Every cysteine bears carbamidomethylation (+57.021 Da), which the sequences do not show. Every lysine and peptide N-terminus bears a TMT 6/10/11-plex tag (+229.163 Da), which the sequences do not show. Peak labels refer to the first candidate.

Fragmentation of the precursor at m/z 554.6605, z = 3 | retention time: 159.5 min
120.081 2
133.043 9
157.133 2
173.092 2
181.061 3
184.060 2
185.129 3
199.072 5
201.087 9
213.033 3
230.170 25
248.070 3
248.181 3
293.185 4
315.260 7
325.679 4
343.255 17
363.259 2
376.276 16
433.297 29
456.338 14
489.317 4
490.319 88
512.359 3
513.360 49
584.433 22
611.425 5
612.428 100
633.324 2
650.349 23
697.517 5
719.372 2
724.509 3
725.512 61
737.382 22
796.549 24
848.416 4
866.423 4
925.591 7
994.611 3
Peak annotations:
| m/z | ion |
|---|---|
| 376.276 | y1 +K |
| 433.297 | y2 +G |
| 490.319 | y3 +G |
| 650.349 | y4 +C |
| 325.679 | y4(2+) |
| 737.382 | y5 +S |
| 866.423 | y6 +E |
| 343.255 | b1 +L |
| 456.338 | b2 +L |
| 513.360 | b3 +G |
| 612.428 | b4 +V |
| 725.512 | b5 +L |
| 796.549 | b6 +A |
| 925.591 | b7 +E |
| 633.324 | y4-17 |
| 719.372 | y5-18 |
| 848.416 | y6-18 |
| 994.611 | b8-18 |
| 315.260 | a1 |
| 584.433 | a4 |
| 697.517 | a5 |
| 157.133 | LA-28 internal |
| 173.092 | AE-28 internal |
| 185.129 | LA internal |
| 201.087 | AE internal |
| 248.070 | SC internal |
| 133.043 | Imm-C(cam) |
| 230.170 | cleaved tag |
Assignment: LLGVLAESCGGK [99%]
PTMs: only the fixed ones
Calculated monoisotopic mass: 1660.9588 Da
Cleavages seen: 11 of 11
Protein match: Threonine--tRNA ligase, mitochondrial (TARS2, Q9BW92)

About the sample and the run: Sampled organism(s): Homo sapiens. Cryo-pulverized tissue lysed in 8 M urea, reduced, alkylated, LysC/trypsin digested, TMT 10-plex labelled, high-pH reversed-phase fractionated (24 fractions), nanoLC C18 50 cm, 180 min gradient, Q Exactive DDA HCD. Recorded for this sample: material: lung tissue; clinical group: never-smoker lung adenocarcinoma without EGFR or ALK alteration; extract: tryptic peptides, high-pH reversed-phase fraction, global proteome; fraction: 23. The protease here was trypsin. The peptide ions were fragmented by HCD; the mass spectrometer was Q Exactive.